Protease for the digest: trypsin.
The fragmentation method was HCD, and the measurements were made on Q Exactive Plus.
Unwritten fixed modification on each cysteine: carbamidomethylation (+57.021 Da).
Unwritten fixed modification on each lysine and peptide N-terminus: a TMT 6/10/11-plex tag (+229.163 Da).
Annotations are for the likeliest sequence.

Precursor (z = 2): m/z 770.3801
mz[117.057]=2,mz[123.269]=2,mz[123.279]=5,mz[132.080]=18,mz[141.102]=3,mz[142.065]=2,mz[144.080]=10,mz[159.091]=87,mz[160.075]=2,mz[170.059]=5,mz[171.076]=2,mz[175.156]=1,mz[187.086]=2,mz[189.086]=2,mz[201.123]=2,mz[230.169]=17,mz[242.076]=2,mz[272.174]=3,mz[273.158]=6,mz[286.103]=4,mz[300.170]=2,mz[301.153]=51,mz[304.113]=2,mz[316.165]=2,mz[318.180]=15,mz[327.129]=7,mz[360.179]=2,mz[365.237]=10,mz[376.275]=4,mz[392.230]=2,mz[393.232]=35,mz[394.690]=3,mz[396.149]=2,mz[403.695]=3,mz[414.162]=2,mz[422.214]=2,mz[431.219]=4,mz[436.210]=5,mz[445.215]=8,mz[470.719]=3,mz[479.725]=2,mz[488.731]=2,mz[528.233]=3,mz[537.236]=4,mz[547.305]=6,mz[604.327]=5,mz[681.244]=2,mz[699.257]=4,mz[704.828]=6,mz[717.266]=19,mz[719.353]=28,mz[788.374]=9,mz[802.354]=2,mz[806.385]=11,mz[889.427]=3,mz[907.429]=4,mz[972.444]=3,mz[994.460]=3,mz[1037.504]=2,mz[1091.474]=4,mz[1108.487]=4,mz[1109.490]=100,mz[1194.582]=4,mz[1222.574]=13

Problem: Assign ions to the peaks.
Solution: 318.180 [y2+ +WI], 393.232 [b1+ +Y], 547.305 [b3+ +PG], 604.327 [b4+ +G], 719.353 [b5+ +D], 806.385 [b6+ +S], 907.429 [b7+ +T], 994.460 [b8+ +S], 1109.490 [b9+ +D], 1222.574 [b10+ +I], 300.170 [y2-H2O+], 788.374 [b6-H2O+], 889.427 [b7-H2O+], 1091.474 [b9-H2O+], 365.237 [a1+], 1194.582 [a10+], 171.076 [int ST-H2O], 189.086 [int ST], 286.103 [int DST-H2O], 304.113 [int DST], 327.129 [int PGGD], 414.162 [int PGGDS], 159.091 [imm(W)], 230.169 [tag ion]

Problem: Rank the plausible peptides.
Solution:
  YPGGDSTSDIWI [0.99]